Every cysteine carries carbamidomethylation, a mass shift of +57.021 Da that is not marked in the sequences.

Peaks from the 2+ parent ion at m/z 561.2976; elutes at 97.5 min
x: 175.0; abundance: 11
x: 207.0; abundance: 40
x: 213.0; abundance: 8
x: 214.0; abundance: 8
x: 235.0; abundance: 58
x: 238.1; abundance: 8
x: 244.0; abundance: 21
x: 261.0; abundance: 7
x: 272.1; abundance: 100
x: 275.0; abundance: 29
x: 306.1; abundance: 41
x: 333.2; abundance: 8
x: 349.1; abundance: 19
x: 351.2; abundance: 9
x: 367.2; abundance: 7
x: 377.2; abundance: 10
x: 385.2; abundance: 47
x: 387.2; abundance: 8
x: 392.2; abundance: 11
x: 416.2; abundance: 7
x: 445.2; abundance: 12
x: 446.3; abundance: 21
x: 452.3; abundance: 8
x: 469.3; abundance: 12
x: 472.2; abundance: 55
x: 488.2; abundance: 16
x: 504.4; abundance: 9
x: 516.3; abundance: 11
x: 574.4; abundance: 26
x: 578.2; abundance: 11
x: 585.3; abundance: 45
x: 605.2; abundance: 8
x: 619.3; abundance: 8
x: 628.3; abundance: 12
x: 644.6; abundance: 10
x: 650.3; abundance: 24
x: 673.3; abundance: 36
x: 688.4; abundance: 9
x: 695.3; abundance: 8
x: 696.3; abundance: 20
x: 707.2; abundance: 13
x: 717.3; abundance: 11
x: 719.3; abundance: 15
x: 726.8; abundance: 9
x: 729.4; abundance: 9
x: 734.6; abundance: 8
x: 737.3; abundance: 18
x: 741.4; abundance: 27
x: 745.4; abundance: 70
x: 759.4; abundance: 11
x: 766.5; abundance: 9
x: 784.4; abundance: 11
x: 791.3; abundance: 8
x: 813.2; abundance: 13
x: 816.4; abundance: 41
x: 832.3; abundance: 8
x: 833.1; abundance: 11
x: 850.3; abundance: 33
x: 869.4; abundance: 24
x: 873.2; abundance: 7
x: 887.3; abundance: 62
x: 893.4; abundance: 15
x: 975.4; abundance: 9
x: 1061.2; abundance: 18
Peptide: YAAACLSIPR, almost certain
Modifications: only the fixed ones
Formula: C49H80N14O14S
Theoretical neutral mass: 1120.5699 Da
Explained peaks: 272.1 = y2; 745.4 = y6; 887.3 = y8; 235.0 = b2; 472.2 = y4; 385.2 = y3; 585.3 = y5; 816.4 = y7; 306.1 = b3; 207.0 = a2; 850.3 = b8; 869.4 = y8-H2O; 650.3 = b6; 349.1 = a4; 737.3 = b7; 719.3 = b7-H2O; 175.0 = y1; 377.2 = b4; 832.3 = b8-H2O; 367.2 = y3-H2O

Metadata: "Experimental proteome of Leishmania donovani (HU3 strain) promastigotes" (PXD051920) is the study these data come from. Organism of origin: Leishmania donovani. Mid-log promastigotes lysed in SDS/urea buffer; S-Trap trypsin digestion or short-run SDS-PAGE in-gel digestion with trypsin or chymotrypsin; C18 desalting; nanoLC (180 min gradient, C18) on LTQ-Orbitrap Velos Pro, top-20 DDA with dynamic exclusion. Conditions of this sample: strain: HU3; material: promastigote cells; time: mid-logarithmic growth phase; medium: RPMI with 10% fetal bovine serum and hemin. Protease: trypsin. The instrument was LTQ Orbitrap Velos. MS2 resolution: low (0.5 m/z tolerance).